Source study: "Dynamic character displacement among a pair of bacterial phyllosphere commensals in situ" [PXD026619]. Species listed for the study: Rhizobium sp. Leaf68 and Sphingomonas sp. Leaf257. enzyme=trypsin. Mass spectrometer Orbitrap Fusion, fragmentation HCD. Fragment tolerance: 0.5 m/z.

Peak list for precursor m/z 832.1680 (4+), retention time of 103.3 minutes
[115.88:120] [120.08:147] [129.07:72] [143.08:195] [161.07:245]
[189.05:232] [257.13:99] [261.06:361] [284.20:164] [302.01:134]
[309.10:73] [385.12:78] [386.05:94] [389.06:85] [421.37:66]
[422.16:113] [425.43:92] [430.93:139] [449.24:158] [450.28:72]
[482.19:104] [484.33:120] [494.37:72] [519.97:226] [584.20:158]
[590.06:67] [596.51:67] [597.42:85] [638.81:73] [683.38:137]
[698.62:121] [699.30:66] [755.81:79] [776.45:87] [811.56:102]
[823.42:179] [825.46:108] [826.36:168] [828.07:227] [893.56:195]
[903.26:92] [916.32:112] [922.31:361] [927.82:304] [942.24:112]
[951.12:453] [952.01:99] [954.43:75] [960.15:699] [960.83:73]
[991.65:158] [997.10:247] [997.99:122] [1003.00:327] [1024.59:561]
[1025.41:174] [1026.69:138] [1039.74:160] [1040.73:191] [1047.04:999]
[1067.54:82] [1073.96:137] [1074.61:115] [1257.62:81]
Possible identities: {"STMELGGHGPVLVFDDC[Carbamidomethyl]DLDKTLDLLVTHK": 0.99}
Mods: carbamidomethylation on C17; Chemical formula: C145H233N37O48S2; Precursor mass error: +1.8 ppm; Matched intensity: 42%; Backbone bonds with an ion: 18 of 29; Source protein: NAD-dependent succinate-semialdehyde dehydrogenase (N4G62_06415, A0ABU5LP03); Residues: 250-279; Observed mass: 3324.643 Da; Order taken from the database: S1-T2, G7-H8, G9-L12, D16-C17, L19-K21, T22-L23, D24-L25, H29-K30
Explained peaks:
120.08 Imm-F
129.07 y1-18
161.07 a2
189.05 b2
284.20 y2
385.12 y3
449.24 b4
484.33 y4
597.42 y5
698.62 y12^2+
755.81 y13^2+
825.46 y7
893.56 y15^2+
903.26 y24^3+
922.31 y25^3+
951.12 y16^2+
960.15 y26^3+
1003.00 y27^3+
1024.59 y17^2+
1039.74 y9
1073.96 y18^2+
1257.62 y22^2+